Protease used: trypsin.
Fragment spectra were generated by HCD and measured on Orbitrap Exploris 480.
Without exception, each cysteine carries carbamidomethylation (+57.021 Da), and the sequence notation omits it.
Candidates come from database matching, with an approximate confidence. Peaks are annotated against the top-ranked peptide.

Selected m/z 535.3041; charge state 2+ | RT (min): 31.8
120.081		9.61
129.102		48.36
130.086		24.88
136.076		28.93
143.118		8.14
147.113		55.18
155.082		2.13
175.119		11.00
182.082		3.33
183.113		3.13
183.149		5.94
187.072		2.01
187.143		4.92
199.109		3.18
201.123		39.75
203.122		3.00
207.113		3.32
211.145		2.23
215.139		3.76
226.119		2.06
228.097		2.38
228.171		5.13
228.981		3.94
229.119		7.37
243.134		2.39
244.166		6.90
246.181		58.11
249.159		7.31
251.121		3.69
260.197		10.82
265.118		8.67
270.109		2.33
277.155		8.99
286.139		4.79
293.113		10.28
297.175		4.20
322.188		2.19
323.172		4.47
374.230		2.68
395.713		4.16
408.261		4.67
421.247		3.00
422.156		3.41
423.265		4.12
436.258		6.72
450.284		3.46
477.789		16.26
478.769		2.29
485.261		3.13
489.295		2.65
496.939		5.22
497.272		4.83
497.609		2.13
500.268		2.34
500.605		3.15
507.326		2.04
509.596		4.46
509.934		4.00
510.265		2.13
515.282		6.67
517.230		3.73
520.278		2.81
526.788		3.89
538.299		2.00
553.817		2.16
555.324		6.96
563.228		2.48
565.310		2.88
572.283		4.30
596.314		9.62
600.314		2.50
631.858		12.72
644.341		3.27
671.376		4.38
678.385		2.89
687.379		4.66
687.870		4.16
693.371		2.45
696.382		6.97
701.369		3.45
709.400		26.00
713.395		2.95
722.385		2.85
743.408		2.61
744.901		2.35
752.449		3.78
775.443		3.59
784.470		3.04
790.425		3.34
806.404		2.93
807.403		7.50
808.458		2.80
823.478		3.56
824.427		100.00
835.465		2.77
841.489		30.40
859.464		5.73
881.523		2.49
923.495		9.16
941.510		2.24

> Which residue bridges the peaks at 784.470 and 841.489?
gap=57.019; residue=glycine (G); residue mass=57.021

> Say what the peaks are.
y1-H2O (129.10), y1-NH3 (130.09), y1 (147.11), int(PG) (155.08), a2 (201.12), y2-H2O (228.17), b2 (229.12), y2 (246.18), int(PGD) (270.11), b3 (286.14), y8++ (421.25), y9++ (477.79), y5-H2O (497.27), y5 (515.28), precursor-NH3++ (526.79), b5-NH3 (538.30), b5 (555.32), b7 (709.40), y7 (784.47), b8-NH3 (807.40), y8-H2O (823.48), b8 (824.43), y8 (841.49), b9 (923.50)

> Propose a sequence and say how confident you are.
N[Deamidated]LGLRPGDVK
Confidence: secure

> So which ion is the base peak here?
You are looking at b8 at m/z 824.427, which corresponds to the first 8 residues (NLGLRPGD), charge 1+.

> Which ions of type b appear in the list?
b2, b3, b5, b7, b8 and b9.